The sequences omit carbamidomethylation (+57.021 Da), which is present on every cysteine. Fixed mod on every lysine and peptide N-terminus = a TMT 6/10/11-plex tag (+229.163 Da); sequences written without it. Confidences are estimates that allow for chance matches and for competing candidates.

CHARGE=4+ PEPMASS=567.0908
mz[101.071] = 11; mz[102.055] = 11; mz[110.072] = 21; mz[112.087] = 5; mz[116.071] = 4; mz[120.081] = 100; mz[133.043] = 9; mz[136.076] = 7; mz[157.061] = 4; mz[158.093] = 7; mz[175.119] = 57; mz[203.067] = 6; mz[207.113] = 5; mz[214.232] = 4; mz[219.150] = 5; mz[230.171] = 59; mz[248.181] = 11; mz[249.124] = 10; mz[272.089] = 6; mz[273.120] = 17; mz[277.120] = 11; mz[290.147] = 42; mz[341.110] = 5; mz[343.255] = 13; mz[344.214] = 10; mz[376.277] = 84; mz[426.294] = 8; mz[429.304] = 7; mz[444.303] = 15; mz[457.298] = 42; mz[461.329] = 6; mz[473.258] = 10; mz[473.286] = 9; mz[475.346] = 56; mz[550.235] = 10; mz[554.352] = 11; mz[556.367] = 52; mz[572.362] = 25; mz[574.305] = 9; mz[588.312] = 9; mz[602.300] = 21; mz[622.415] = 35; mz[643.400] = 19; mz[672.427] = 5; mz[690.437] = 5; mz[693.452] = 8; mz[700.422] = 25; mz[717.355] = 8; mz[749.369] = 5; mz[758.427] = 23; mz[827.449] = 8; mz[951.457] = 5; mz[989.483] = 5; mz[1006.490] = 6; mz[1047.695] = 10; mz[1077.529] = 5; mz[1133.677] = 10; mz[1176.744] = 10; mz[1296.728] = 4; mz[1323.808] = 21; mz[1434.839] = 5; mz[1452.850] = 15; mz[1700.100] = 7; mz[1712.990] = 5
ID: LTQQLEFEKSQVK
Estimated probability: 0.99
Bonds covered: 11 of 12
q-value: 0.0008
Protein match: CTTNBP2 N-terminal-like protein (CTTNBP2NL, Q9P2B4)
Taxon: Homo sapiens
Precursor neutral mass: 2264.334 Da
Ion assignments:
mz[101.071] = 11 imm. Q; mz[102.055] = 11 imm. E; mz[110.072] = 21 none; mz[112.087] = 5 none; mz[116.071] = 4 none; mz[120.081] = 100 imm. F; mz[133.043] = 9 none; mz[136.076] = 7 none; mz[157.061] = 4 none; mz[158.093] = 7 none; mz[175.119] = 57 none; mz[203.067] = 6 none; mz[207.113] = 5 none; mz[214.232] = 4 none; mz[219.150] = 5 none; mz[230.171] = 59 whole tag; mz[248.181] = 11 none; mz[249.124] = 10 none; mz[272.089] = 6 none; mz[273.120] = 17 none; mz[277.120] = 11 none; mz[290.147] = 42 none; mz[341.110] = 5 none; mz[343.255] = 13 b(1); mz[344.214] = 10 none; mz[376.277] = 84 y(1); mz[426.294] = 8 b(2)-H2O; mz[429.304] = 7 none; mz[444.303] = 15 b(2); mz[457.298] = 42 none; mz[461.329] = 6 none; mz[473.258] = 10 none; mz[473.286] = 9 none; mz[475.346] = 56 y(2); mz[550.235] = 10 none; mz[554.352] = 11 b(3)-H2O; mz[556.367] = 52 none; mz[572.362] = 25 b(3); mz[574.305] = 9 none; mz[588.312] = 9 none; mz[602.300] = 21 none; mz[622.415] = 35 none; mz[643.400] = 19 none; mz[672.427] = 5 y(4)-H2O; mz[690.437] = 5 y(4); mz[693.452] = 8 none; mz[700.422] = 25 b(4); mz[717.355] = 8 none; mz[749.369] = 5 none; mz[758.427] = 23 none; mz[827.449] = 8 none; mz[951.457] = 5 none; mz[989.483] = 5 none; mz[1006.490] = 6 none; mz[1047.695] = 10 y(5); mz[1077.529] = 5 none; mz[1133.677] = 10 none; mz[1176.744] = 10 y(6); mz[1296.728] = 4 none; mz[1323.808] = 21 y(7); mz[1434.839] = 5 y(8)-H2O; mz[1452.850] = 15 y(8); mz[1700.100] = 7 none; mz[1712.990] = 5 none

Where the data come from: Species of origin: Homo sapiens. Conditions of this sample: strain: iPSC line with NKX2-1 GFP and SFTPC tdTomato reporters; material: iPSC-derived alveolar epithelial type 2 cells; genotype: doxycycline-inducible KRAS G12D in AAVS1; extract: whole proteome; tmt mix: doxycycline vs vehicle. Digestion was done with trypsin. Source instrument: Q Exactive HF-X. The peak lists were processed by MaxQuant, which moves fragments of known charge to their 1+ m/z.